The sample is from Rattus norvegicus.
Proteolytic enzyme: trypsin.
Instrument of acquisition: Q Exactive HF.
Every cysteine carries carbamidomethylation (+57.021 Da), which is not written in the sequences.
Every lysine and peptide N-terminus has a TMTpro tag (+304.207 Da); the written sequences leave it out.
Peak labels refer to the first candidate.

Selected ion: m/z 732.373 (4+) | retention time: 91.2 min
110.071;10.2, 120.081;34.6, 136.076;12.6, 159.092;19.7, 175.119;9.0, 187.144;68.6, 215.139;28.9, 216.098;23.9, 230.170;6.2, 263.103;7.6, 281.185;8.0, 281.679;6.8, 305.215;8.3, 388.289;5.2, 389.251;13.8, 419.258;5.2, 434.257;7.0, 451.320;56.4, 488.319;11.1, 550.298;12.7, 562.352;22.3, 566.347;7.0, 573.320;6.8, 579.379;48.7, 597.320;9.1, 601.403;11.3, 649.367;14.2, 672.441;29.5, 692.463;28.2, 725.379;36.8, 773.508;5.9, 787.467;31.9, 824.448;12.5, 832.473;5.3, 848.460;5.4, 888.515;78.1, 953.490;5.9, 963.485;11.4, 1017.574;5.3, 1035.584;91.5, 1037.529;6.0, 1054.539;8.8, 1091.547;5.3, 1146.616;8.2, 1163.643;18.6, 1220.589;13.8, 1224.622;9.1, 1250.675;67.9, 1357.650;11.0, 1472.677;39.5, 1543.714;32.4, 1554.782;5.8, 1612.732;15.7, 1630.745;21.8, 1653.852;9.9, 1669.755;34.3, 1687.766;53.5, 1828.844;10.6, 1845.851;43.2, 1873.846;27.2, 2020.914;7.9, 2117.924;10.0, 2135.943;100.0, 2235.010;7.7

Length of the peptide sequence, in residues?
Residue count: 20.

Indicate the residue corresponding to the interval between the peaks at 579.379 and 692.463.
With a residue mass of 113.084, leucine or isoleucine (L/I) matches the gap of 113.084.

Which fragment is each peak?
[(451.32, "y1"), (579.38, "y2"), (692.46, "y3"), (419.26, "b1"), (550.30, "b2"), (649.37, "b3"), (848.46, "b5"), (963.49, "b6"), (1091.55, "b7"), (1220.59, "b8"), (1357.65, "b9"), (1472.68, "b10"), (1543.71, "b11"), (1630.75, "b12"), (1687.77, "b13"), (1873.85, "b14"), (2020.91, "b15"), (2135.94, "b16"), (2235.01, "b17"), (562.35, "y2-NH3"), (281.68, "y2-NH3++"), (1612.73, "b12-H2O"), (1669.76, "b13-H2O"), (2117.92, "b16-H2O"), (1845.85, "a14"), (216.10, "internal ASG"), (263.10, "internal FD"), (110.07, "immonium H"), (120.08, "immonium F"), (159.09, "immonium W"), (305.22, "whole tag")]

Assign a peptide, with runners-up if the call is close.
NMVQADQEHDASGWFDVLQK (prob. 0.99)

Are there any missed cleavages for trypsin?
It has none.

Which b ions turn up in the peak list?
b1, b2, b3, b5, b6, b7, b8, b9, b10, b11, b12, b13, b14, b15, b16 and b17.

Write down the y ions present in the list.
y1, y2 and y3.